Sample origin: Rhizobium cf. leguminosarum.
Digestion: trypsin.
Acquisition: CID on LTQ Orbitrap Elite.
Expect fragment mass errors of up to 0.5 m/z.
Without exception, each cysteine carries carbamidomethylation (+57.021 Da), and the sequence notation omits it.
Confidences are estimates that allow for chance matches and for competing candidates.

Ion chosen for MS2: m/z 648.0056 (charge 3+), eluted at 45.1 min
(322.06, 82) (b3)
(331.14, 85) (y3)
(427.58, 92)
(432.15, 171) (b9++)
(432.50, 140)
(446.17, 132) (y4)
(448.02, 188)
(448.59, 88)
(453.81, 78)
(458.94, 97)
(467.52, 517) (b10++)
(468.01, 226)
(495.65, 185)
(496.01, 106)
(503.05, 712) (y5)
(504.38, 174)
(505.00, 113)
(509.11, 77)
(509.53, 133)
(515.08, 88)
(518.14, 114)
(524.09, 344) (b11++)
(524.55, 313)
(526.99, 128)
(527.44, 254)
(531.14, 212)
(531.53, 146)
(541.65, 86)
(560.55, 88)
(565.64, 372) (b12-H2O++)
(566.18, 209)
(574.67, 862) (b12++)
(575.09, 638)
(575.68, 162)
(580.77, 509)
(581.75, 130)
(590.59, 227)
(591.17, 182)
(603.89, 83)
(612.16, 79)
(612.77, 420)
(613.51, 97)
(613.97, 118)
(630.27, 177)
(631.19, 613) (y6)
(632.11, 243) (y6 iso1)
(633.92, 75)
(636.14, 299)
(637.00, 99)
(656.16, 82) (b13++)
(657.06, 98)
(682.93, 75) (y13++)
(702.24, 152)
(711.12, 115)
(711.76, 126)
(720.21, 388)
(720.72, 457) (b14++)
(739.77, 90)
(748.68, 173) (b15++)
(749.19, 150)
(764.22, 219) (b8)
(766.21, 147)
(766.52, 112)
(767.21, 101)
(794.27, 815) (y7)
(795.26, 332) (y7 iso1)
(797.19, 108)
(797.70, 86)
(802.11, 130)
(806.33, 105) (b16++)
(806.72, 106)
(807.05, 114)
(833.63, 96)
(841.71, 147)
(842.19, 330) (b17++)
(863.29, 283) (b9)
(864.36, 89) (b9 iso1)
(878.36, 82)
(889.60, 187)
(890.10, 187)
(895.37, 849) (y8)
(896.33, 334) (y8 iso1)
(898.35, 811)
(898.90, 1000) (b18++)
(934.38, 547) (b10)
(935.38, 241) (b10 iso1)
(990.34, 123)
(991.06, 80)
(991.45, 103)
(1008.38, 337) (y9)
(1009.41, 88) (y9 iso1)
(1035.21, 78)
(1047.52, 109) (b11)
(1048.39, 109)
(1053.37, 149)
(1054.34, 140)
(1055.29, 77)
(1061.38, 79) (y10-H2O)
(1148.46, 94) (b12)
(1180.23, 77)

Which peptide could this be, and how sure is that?
AIHAQGGEVALTYQGDALK
P(correct): 99%